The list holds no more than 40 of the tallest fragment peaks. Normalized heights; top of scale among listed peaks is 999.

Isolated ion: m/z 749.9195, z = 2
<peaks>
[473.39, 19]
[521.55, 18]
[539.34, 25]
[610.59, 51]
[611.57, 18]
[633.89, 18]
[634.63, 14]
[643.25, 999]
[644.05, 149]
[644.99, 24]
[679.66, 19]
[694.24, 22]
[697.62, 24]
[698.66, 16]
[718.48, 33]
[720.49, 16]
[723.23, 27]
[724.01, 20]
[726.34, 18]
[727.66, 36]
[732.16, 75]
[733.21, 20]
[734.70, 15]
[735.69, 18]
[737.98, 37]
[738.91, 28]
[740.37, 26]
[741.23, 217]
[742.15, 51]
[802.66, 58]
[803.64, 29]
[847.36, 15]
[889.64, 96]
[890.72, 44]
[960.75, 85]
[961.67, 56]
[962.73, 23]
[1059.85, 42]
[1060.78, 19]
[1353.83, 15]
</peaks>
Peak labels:
  802.66 y8
  889.64 y9 +S
  960.75 y10 +A
  1059.85 y11 +V
  643.25 y14²⁺ +PGA
  610.59 b7
  697.62 b8 +S
  521.55 b6-H2O
  741.23 precursor-H2O²⁺
  611.57 b7 M+1
  803.64 y8 M+1
  890.72 y9 M+1
  961.67 y10 M+1
  1060.78 y11 M+1
Best match: LTPGAVASPM(ox)AGLAVK
How sure: 90%
Modifications: oxidation on M10
Elemental formula: C66H115N17O20S
Theoretical neutral mass: 1497.8225 Da
Precursor mass error: +1.3 ppm
Explained intensity: 69%
Bonds covered: 5 of 15
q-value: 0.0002

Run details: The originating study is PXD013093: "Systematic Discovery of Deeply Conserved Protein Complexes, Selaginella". The sample was taken from Selaginella moellendorffii. Experimental condition: run type: fraction series; material: green tissue; extract: native protein extract, size exclusion chromatography; fraction: SEC fraction 12. enzyme=trypsin. Source instrument: Orbitrap Fusion Lumos. MS2 resolution: low (0.5 m/z tolerance).